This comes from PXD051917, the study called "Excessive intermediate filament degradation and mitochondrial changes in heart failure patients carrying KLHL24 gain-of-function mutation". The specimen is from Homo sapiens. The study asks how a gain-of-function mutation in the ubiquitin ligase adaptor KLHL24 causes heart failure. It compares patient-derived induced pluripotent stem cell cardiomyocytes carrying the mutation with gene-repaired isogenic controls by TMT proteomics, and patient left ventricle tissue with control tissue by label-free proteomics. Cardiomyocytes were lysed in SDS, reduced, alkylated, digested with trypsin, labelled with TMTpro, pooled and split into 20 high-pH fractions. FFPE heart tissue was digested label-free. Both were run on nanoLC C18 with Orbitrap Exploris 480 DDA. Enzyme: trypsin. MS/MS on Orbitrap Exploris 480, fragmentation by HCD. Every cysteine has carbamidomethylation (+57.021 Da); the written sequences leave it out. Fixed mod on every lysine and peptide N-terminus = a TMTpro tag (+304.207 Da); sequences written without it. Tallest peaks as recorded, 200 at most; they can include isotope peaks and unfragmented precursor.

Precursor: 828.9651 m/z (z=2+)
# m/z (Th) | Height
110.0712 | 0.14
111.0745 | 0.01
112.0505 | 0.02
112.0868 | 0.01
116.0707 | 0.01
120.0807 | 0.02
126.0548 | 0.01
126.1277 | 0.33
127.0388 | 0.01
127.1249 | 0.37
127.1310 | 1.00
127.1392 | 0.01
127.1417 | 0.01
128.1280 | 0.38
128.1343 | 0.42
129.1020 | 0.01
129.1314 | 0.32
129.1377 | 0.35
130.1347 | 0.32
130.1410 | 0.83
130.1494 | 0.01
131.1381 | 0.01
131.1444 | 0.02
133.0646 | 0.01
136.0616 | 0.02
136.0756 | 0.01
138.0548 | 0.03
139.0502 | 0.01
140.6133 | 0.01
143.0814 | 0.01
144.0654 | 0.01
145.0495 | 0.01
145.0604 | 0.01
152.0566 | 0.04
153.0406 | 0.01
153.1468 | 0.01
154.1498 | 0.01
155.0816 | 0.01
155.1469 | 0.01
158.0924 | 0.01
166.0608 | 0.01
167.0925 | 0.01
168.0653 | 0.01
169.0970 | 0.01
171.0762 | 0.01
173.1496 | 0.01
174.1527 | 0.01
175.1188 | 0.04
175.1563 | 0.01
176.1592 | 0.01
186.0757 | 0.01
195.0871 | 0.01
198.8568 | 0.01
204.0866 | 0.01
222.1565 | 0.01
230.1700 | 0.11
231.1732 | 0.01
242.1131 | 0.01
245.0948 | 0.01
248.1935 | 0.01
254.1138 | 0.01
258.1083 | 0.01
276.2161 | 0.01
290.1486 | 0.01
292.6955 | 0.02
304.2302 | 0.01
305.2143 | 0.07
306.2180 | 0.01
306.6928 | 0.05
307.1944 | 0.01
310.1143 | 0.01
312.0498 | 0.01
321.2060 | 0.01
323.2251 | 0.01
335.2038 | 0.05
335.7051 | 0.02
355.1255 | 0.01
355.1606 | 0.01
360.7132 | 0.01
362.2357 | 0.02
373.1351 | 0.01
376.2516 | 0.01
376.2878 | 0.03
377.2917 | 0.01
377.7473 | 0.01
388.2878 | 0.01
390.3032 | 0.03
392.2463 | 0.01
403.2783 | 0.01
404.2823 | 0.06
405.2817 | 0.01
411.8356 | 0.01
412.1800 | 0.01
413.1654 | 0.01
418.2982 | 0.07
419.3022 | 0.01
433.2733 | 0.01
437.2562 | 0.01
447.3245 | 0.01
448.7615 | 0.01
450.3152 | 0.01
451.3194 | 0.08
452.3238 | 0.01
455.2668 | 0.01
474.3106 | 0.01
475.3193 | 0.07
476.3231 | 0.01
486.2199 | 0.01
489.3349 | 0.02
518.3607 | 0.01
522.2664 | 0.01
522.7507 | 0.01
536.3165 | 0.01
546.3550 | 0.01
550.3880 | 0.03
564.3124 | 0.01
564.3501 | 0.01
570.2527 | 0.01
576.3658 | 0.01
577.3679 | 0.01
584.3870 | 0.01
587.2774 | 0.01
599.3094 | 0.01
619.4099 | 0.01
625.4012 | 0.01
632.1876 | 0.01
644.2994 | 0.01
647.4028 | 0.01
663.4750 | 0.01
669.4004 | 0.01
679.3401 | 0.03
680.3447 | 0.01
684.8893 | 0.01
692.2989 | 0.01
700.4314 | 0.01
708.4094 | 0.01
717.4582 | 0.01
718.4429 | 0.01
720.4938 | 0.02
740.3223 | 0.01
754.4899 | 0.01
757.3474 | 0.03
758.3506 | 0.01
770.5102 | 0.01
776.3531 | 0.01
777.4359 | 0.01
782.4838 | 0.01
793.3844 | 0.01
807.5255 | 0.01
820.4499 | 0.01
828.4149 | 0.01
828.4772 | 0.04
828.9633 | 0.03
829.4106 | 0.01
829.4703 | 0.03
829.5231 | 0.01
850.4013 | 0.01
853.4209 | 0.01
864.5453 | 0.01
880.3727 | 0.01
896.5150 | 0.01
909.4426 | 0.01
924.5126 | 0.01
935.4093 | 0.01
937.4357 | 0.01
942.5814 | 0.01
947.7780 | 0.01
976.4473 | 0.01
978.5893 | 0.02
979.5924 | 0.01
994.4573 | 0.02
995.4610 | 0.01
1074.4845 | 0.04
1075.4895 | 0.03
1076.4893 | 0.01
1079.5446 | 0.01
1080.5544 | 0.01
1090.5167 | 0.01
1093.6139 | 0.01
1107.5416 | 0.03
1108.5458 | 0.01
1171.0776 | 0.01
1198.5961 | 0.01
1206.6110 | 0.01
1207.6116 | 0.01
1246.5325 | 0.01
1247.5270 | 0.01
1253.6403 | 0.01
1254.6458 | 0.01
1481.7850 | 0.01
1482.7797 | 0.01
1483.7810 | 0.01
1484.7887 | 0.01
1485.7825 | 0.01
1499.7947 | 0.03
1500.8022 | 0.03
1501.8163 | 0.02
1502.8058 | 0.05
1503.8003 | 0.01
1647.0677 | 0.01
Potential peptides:
  VCDNGSGLVK, 0.99
Modified residues: only the fixed ones
Elemental formula: C58[13C]14H123N15[15N]4O22S
Explained intensity: 73%
Specificity: one end was not made by the enzyme
What each peak is:
y1 +K 451.32
y2 +V 550.39
y3 +L 663.48
y4 +G 720.49
y5 +S 807.53
y6 +G 864.55
y7 +N 978.59
y8 +D 1093.61
y9 +C 1253.64
b1 +V 404.28
b2 +C 564.31
b3 +D 679.34
b4 +N 793.38
b5 +G 850.40
b6 +S 937.44
b7 +G 994.46
b8 +L 1107.54
b9 +V 1206.61
b4-NH3 776.35
b7-H2O 976.45
b8-NH3 1090.52
a1 376.29
a2 536.32
a6 909.44
a8 1079.54
p-NH3++ 820.45
p++ 828.96
whole tag 305.21
reporter ion 126.13
reporter ion 127.12
reporter ion 127.13
reporter ion 127.14
reporter ion 128.13
reporter ion 128.13
reporter ion 129.13
reporter ion 129.14
reporter ion 130.13
reporter ion 130.14
reporter ion 131.14
reporter ion 131.14
whole tag isotope 306.22
a1 isotope 377.29
b1 isotope 405.28
y1 isotope 452.32
b3 isotope 680.34
p++ isotope 829.47
y7 isotope 979.59
b7 isotope 995.46
a8 isotope 1080.55
b8 isotope 1108.55
b9 isotope 1207.61
y9 isotope 1254.65